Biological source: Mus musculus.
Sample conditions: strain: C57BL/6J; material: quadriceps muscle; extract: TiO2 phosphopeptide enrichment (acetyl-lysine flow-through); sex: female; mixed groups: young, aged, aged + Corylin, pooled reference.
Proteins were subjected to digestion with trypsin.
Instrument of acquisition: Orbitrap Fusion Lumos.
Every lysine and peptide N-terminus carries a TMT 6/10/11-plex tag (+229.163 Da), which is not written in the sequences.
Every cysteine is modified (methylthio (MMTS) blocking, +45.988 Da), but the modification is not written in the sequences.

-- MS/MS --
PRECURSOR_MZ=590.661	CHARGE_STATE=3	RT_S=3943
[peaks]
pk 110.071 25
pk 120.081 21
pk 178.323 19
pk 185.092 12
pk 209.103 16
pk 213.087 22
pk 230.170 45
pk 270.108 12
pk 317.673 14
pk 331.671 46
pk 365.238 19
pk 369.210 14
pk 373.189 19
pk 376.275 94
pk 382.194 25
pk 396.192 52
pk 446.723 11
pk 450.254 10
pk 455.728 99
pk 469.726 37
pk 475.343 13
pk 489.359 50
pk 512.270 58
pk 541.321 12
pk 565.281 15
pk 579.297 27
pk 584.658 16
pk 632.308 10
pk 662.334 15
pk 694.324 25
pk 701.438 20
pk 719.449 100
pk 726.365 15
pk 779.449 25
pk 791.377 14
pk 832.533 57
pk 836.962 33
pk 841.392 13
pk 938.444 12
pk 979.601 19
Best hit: PDGYEFLETLK
Match confidence: secure, 99%
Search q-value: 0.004; Source protein: Calsequestrin-1 (Casq1, O09165); Taxon: Mus musculus; Neutral mass: 1768.961 Da; Stretches of unproven order: P1-Y4, E8-T9
Peak labels: 120.081 = imm F, 230.170 = cleaved tag, 376.275 = y1, 489.359 = y2, 584.658 = p-H2O^3, 662.334 = b4, 701.438 = y4-H2O, 719.449 = y4, 791.377 = b5, 832.533 = y5, 938.444 = b6, 979.601 = y6